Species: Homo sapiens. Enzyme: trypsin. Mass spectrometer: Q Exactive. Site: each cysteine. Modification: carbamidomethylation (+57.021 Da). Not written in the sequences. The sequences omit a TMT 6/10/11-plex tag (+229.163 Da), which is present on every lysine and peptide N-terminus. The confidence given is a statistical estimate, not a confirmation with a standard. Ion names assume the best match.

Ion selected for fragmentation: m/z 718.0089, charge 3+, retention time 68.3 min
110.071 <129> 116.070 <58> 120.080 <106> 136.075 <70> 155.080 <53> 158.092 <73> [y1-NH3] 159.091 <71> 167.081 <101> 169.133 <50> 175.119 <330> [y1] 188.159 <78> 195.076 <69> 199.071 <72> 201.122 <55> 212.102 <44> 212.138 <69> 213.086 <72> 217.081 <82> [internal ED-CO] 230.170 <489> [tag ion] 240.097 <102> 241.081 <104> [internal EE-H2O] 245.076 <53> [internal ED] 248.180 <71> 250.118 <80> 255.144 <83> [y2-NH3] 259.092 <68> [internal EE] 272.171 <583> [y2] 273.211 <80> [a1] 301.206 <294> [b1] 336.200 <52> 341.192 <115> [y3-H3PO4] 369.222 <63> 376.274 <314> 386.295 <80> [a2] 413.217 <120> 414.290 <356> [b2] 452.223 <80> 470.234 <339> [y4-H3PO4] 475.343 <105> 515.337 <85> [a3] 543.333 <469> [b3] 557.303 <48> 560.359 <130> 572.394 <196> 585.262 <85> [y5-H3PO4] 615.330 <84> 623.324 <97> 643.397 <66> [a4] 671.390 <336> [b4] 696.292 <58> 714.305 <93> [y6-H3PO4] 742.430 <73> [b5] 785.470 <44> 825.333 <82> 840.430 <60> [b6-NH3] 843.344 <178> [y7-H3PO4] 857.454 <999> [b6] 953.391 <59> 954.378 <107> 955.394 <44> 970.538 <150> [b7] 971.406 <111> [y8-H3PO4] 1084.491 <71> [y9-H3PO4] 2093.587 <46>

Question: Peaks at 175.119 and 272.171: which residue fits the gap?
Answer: Measured gap 97.052 versus residue mass 97.053: a match to proline (P).

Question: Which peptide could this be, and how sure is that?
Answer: AIEQADLLQEEDES(ph)PR
Estimated probability: 0.99